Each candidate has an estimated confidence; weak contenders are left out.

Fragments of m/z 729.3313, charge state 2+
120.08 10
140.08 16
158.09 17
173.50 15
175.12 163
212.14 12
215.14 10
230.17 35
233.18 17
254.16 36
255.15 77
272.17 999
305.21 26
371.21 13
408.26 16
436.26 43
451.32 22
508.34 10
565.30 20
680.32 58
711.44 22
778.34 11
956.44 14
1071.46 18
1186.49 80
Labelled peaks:
y(2): 272.17
y(1): 175.12
b(7): 1186.49
y(2)-NH3: 255.15
b(3): 680.32
b(1): 436.26
y(2)-H2O: 254.16
intact tag: 305.21
b(2): 565.30
b(6): 1071.46
y(1)-NH3: 158.09
a(1): 408.26
b(5): 956.44
y(6): 778.34
Imm-F: 120.08
Match: (+304.21)-MEDFEDDPR, probability 0.99
PTMs: a TMTpro tag on the N-terminus
Monoisotopic mass: 1456.6465 Da
Precursor mass error: +1.1 ppm
Matched intensity: 90%
Backbone bonds with an ion: 7 of 8
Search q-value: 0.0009
Protein match: WD repeat domain 13 (Wdr13, G3V6Q3)

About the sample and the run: The specimen is from Rattus norvegicus. Sample details: material: whole brain. Enzymatic digestion was performed using trypsin. Which instrument and fragmentation? Orbitrap Fusion and HCD.